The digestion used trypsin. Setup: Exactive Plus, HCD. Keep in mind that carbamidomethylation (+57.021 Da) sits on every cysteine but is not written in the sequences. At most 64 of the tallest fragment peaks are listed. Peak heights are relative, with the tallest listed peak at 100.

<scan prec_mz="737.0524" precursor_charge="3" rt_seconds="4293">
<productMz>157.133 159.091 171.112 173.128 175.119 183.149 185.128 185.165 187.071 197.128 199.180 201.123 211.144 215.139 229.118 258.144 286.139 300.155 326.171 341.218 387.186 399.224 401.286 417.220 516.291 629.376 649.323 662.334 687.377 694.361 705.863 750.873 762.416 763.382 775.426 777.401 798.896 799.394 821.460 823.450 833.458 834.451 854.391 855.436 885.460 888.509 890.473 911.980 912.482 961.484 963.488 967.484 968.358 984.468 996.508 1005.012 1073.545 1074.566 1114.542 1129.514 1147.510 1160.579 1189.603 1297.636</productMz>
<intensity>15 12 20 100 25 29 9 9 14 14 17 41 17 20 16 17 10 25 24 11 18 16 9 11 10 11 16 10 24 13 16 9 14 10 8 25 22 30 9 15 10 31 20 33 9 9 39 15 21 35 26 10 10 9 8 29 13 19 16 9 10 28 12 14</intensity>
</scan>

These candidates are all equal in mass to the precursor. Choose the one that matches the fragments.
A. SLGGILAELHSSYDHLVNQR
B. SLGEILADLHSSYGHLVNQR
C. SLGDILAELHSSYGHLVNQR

Option B. Tally of matched b and y ions: 8 for A, 18 for B and 13 for C.

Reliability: confident
Annotation: 175.12 -> y1; 417.22 -> y3; 516.29 -> y4; 629.38 -> y5; 823.45 -> y7; 1073.55 -> y9; 1160.58 -> y10; 1297.64 -> y11; 649.32 -> y11^2; 705.86 -> y12^2; 763.38 -> y13^2; 798.90 -> y14^2; 855.44 -> y15^2; 911.98 -> y16^2; 1005.01 -> y18^2; 201.12 -> b2; 258.14 -> b3; 387.19 -> b4; 996.51 -> y18-NH3^2; 173.13 -> a2; 300.16 -> internal-LGE; 799.39 -> y14^2+i; 912.48 -> y16^2+i